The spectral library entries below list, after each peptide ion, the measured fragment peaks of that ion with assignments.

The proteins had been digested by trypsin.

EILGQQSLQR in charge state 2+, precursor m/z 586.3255
102.054 (10) a1
110.071 (14)
120.074 (16)
129.099 (58)
136.074 (17)
143.107 (6)
147.108 (13)
157.095 (7)
159.098 (10)
169.112 (8)
171.108 (14)
175.119 (15) y1
183.120 (6)
187.096 (7)
197.128 (12)
201.120 (6)
204.135 (3)
207.112 (5)
215.139 (60) a2
226.128 (8)
240.113 (5)
243.134 (23) b2
253.150 (4)
260.197 (8)
272.167 (4)
281.155 (4)
286.150 (3) y2-NH3
299.186 (9)
303.176 (6) y2
310.183 (5)
327.194 (12)
338.209 (5) b3-H2O
341.220 (6)
400.216 (4)
416.267 (6)
458.252 (7)
503.294 (23) y4
568.298 (5)
614.329 (6) y5-NH3
628.297 (5)
631.353 (30) y5
653.409 (4)
703.327 (4)
710.426 (8)
725.350 (4)
728.399 (4)
741.399 (6) y6-H2O
742.385 (6) y6-NH3
756.466 (3)
759.411 (18) y6
772.382 (10)
799.407 (16) y7-NH3
816.433 (100) y7
886.468 (7)
910.444 (3)
912.490 (5) y8-NH3
929.516 (65) y8
929.520 (4)
935.523 (3)
938.441 (8)
971.485 (5)
985.541 (3)
1072.533 (9)
1105.602 (5)
Confidence: 0.99

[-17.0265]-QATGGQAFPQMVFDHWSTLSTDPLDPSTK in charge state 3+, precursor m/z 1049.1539
110.071 (10) immonium H
114.127 (67)
120.080 (9) immonium F
129.096 (12)
141.102 (8)
159.086 (11)
169.102 (15)
187.132 (9)
226.119 (10) int PQ
233.146 (22)
243.114 (15)
270.146 (10)
271.144 (8)
326.170 (7) int DPL
341.144 (14) b4
344.156 (16) int TGGQ
357.158 (9) int PQM
383.230 (9)
404.204 (9)
415.193 (19)
432.246 (100) y4
456.228 (8) int PQMV
526.225 (47) b6
547.270 (10) y5
579.276 (17)
597.263 (95) b7
645.279 (12)
692.377 (8)
757.409 (71) y7
795.327 (23)
801.470 (18)
807.397 (14)
855.390 (11)
872.427 (9) y8
885.393 (8)
906.465 (13)
906.473 (9)
913.402 (11)
931.416 (9)
942.392 (9)
959.398 (14)
973.463 (13)
1019.539 (8)
1031.497 (9)
1060.518 (21) y10
1116.548 (8)
1147.593 (18)
1173.601 (8) y11
1182.599 (8)
1193.569 (9)
1211.600 (8)
1342.665 (9)
1357.702 (10)
1361.678 (15) y13
1547.774 (9) y14
1576.755 (12)
1645.746 (16)
2046.011 (10) y18
2177.042 (9) y19
2402.141 (94) y21
2549.196 (34) y22
2620.245 (18) y23
3355.731 (20)
3913.935 (19)
Confidence: 0.99

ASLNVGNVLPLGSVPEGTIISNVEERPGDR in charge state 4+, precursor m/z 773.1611
120.080 (1)
175.119 (5) y1
183.149 (3) int LP-CO
199.117 (2)
211.144 (2) int LP
219.135 (1)
227.108 (2)
254.150 (1) b3-H2O
268.164 (2) int PLG
271.140 (1) int NVG
337.190 (5)
355.198 (2) int PLGS
436.258 (1)
444.220 (2) y4
485.272 (2) b5
563.242 (1)
627.279 (2)
639.314 (1) b7-NH3
645.288 (2)
656.338 (2) b7
663.297 (1)
673.287 (3)
691.284 (2)
701.279 (2)
719.299 (3)
729.359 (1) y6
738.381 (4) b8-NH3
755.402 (6) b8
851.465 (5) b9-NH3
868.490 (5) b9
935.480 (1)
965.547 (1) b10
1158.559 (2) y10
1204.672 (2) b13-H2O
1271.633 (4) y11
1485.757 (2) y13
1542.788 (14) y14
1594.772 (2)
1653.814 (1) y15-H2O
1671.833 (6) y15
1750.863 (2)
1750.868 (8) y16-H2O
1768.883 (100) y16
1867.958 (3) y17
1954.989 (5) y18
2012.005 (16) y19
2125.088 (4) y20
2204.129 (4) y21-H2O
2222.137 (33) y21
Confidence: 0.99

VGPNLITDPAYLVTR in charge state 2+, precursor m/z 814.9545
103.123 (6)
110.071 (8)
120.080 (45)
129.102 (43) a2
136.076 (9) immonium Y
147.113 (8)
156.131 (4)
159.092 (5)
174.160 (40)
187.115 (4)
197.129 (4)
201.123 (5)
212.104 (17)
219.114 (13)
231.097 (3)
244.143 (4)
252.121 (6)
262.135 (5)
269.124 (7) int GPN
273.161 (4)
276.168 (4) y2
290.117 (8)
312.157 (3)
318.179 (19)
325.187 (16) int PNL
382.211 (9) int GPNL
389.234 (11)
393.230 (5)
411.226 (4)
436.257 (12)
450.273 (4)
453.281 (7)
464.253 (13) b5-NH3
481.259 (12)
530.259 (4)
615.346 (10)
647.333 (6)
668.319 (5)
677.330 (11)
680.337 (4)
686.324 (8)
698.339 (7)
705.338 (9)
723.336 (10)
743.396 (53)
751.353 (9)
760.355 (6)
769.365 (8)
774.385 (4)
796.340 (15)
819.473 (100) y7
934.499 (16) y8
983.518 (74)
1035.548 (79) y9
1094.556 (7)
1148.633 (55) y10
1213.612 (30)
1261.716 (14) y11
1296.761 (6)
1375.762 (7) y12
1422.665 (8)
1440.676 (12)
1458.682 (10)
1472.787 (7)
Confidence: 0.99